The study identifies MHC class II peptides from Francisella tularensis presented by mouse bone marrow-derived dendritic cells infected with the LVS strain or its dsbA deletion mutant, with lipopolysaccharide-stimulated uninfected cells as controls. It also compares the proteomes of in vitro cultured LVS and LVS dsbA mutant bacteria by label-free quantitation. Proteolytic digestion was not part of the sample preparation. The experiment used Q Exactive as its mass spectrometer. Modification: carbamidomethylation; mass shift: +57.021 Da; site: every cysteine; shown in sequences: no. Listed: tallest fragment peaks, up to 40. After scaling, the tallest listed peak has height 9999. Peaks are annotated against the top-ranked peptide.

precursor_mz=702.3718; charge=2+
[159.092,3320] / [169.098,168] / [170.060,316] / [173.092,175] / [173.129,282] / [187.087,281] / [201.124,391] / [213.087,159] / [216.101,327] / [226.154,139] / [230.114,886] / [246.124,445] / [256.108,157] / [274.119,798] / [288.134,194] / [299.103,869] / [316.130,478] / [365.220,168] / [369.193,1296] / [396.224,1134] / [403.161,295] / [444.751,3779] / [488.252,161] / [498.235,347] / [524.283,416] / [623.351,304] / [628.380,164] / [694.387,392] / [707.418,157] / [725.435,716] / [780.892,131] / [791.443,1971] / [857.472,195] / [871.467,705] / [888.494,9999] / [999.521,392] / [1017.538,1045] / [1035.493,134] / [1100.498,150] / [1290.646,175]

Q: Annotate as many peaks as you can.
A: Imm-W (159.092), int(PA) (169.098), a2 (173.129), b2 (201.124), int(SW-CO) (246.124), int(SW-H2O) (256.108), int(SW) (274.119), int(WE-CO) (288.134), int(WE) (316.130), int(PPAV) (365.220), b3-H2O (369.193), y7^2+ (396.224), int(SWE) (403.161), y8^2+ (444.751), b4-H2O (498.235), y4 (524.283), y5 (623.351), y6 (694.387), y7 (791.443), y8-NH3 (871.467), y8 (888.494), y9-H2O (999.521), y9 (1017.538), y11 (1290.646)

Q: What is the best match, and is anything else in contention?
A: {"ISWEPPAVSVRY": "very strong"}

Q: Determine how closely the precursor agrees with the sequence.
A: The computed m/z is 702.3695; the error is therefore +3.2 ppm.

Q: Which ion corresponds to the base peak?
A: The peak at m/z 888.494 belongs to y8, i.e. the last 8 residues (PPAVSVRY), charge 1+.

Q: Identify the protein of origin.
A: Fibronectin (Fn1, P11276, Mus musculus), residues 1556 to 1567.